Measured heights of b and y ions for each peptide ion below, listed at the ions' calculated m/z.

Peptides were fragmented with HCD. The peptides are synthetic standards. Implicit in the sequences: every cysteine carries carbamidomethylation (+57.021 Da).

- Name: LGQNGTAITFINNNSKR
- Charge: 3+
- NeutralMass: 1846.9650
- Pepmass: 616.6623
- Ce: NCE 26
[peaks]
171.113   0.13 <b2>; 175.119   0.07 <y1>; 299.171   0.18 <b3>; 366.691   0.02 <y6^2>; 390.246   0.02 <y3>
413.214   0.07 <b4>; 423.233   0.06 <y7^2>; 496.767   0.09 <y8^2>; 547.291   0.28 <y9^2>; 571.283   0.03 <b6>
603.833   0.26 <y10^2>; 618.332   0.08 <y5>; 639.352   0.34 <y11^2>; 642.321   0.02 <b7>; 689.875   0.23 <y12^2>
718.386   0.64 <y13^2>; 732.375   0.24 <y6>; 775.408   1.00 <y14^2>; 839.437   0.18 <y15^2>; 845.459   0.16 <y7>
867.948   0.85 <y16^2>; 992.527   0.12 <y8>; 1093.575   0.17 <y9>; 1206.659   0.02 <y10>; 1277.696   0.03 <y11>

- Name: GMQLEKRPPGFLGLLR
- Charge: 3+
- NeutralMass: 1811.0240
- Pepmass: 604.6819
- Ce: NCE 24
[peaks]
175.119   0.09 <y1>; 189.069   0.10 <b2>; 317.128   0.34 <b3>; 422.229   0.11 <b7^2>; 430.212   0.06 <b4>
485.298   0.11 <y9^2>; 559.254   0.13 <b5>; 563.348   0.21 <y10^2>; 627.396   0.68 <y11^2>; 691.917   0.88 <y12^2>
748.459   1.00 <y13^2>; 762.921   0.06 <b14^2>; 812.488   0.43 <y14^2>; 819.463   0.13 <b15^2>; 843.451   0.07 <b7>
969.588   0.08 <y9>

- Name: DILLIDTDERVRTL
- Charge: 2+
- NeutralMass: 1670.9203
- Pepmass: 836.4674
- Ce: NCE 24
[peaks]
229.118   0.06 <b2>; 342.202   0.22 <b3>; 389.251   0.05 <y3>; 455.286   0.25 <b4>; 495.272   1.00 <y8^2>
568.370   0.11 <b5>; 644.420   0.10 <y5>; 683.397   0.09 <b6>; 720.396   0.24 <b12^2>; 722.412   0.10 <y12^2>
770.920   0.17 <b13^2>; 773.463   0.40 <y6>; 778.954   0.73 <y13^2>; 784.445   0.05 <b7>; 899.472   0.13 <b8>
989.537   0.18 <y8>

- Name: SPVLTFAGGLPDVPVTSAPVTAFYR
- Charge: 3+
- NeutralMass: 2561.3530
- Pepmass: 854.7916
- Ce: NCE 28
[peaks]
175.119   0.03 <y1>; 185.092   0.02 <b2>; 284.160   0.12 <b3>; 338.182   0.01 <y2>; 397.245   0.05 <b4>
427.232   0.12 <y7^2>; 462.751   0.03 <y8^2>; 485.251   0.02 <y3>; 498.292   0.03 <b5>; 556.288   0.03 <y4>
556.790   0.01 <y10^2>; 645.361   0.03 <b6>; 654.851   0.34 <y12^2>; 657.336   0.10 <y5>; 704.385   0.03 <y13^2>
716.398   0.07 <b7>; 756.404   0.04 <y6>; 773.419   0.02 <b8>; 810.425   0.03 <y15^2>; 830.441   0.12 <b9>
853.457   1.00 <y7>; 924.494   0.16 <y8>; 943.525   0.45 <b10>; 1011.526   0.19 <y9>; 1112.573   0.32 <y10>
1155.604   0.13 <b12>; 1211.642   0.08 <y11>; 1254.673   0.34 <b13>; 1308.695   0.28 <y12>

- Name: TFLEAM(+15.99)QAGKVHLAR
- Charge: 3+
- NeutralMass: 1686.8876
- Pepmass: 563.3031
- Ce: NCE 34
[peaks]
175.119   0.28 <y1>; 246.156   0.14 <y2>; 248.653   0.03 <y4^2>; 249.123   0.89 <b2>; 298.187   0.02 <y5^2>
359.240   0.21 <y3>; 362.207   0.10 <b3>; 390.746   0.04 <y7^2>; 426.264   0.07 <y8^2>; 490.293   0.13 <y9^2>
496.299   0.43 <y4>; 562.287   0.02 <b5>; 563.811   0.48 <y10^2>; 595.367   0.34 <y5>; 599.330   0.67 <y11^2>
663.851   0.60 <y12^2>; 720.393   1.00 <y13^2>; 723.462   0.09 <y6>; 780.484   0.55 <y7>; 793.927   0.08 <y14^2>
851.521   0.44 <y8>; 979.580   0.26 <y9>; 1126.615   0.03 <y10>; 1197.652   0.02 <y11>

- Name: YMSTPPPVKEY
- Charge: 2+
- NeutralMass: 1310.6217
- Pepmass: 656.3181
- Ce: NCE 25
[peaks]
182.081   0.07 <y1>; 295.111   0.29 <b2>; 311.124   0.01 <y2>; 382.143   0.09 <b3>; 415.226   0.23 <y7^2>
439.219   0.06 <y3>; 465.750   0.01 <y8^2>; 483.191   0.05 <b4>; 565.781   0.05 <b10^2>; 635.340   0.06 <y5>
677.296   0.01 <b6>; 732.393   0.20 <y6>; 829.445   1.00 <y7>; 873.417   0.03 <b8>; 930.493   0.09 <y8>
1001.512   0.03 <b9>; 1017.525   0.37 <y9>; 1130.555   0.04 <b10>; 1148.566   0.04 <y10>

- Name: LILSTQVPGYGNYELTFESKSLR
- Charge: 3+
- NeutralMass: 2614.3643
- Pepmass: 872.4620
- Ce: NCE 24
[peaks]
175.119   0.02 <y1>; 227.175   0.17 <b2>; 340.259   0.07 <b3>; 375.235   0.01 <y3>; 427.292   0.03 <b4>
528.339   0.01 <b5>; 656.398   0.04 <b6>; 755.466   0.10 <b7>; 772.391   0.02 <y13^2>; 853.923   0.02 <y14^2>
882.434   0.04 <y15^2>; 930.960   1.00 <y16^2>; 967.521   0.02 <y8>; 980.494   0.18 <y17^2>; 1044.523   0.09 <y18^2>
1080.605   0.02 <y9>; 1095.047   0.06 <y19^2>; 1138.563   0.14 <y20^2>; 1195.105   0.08 <y21^2>; 1860.913   0.01 <y16>

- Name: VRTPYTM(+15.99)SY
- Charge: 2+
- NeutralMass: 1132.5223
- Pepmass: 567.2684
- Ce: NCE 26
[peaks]
182.081   0.48 <y1>; 256.177   0.11 <b2>; 269.113   0.79 <y2>; 357.224   0.12 <b3>; 359.698   0.04 <b6^2>
416.149   0.15 <y3>; 433.215   0.22 <b7^2>; 476.731   0.19 <b8^2>; 517.196   0.10 <y4>; 617.341   0.47 <b5>
718.388   0.50 <b6>; 777.312   0.08 <y6>; 865.424   1.00 <b7>; 878.360   0.09 <y7>; 952.456   0.41 <b8>

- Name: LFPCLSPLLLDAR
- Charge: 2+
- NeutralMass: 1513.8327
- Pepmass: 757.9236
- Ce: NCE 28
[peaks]
175.119   0.02 <y1>; 246.156   0.06 <y2>; 261.160   0.04 <b2>; 358.213   0.01 <b3>; 361.183   0.02 <y3>
474.267   0.02 <y4>; 518.243   0.01 <b4>; 579.321   0.01 <y10^2>; 627.847   1.00 <y11^2>; 701.382   0.05 <y12^2>
718.359   0.02 <b6>; 797.488   0.13 <y7>; 884.520   0.11 <y8>; 997.604   0.10 <y9>; 1157.635   0.04 <y10>
1254.688   0.10 <y11>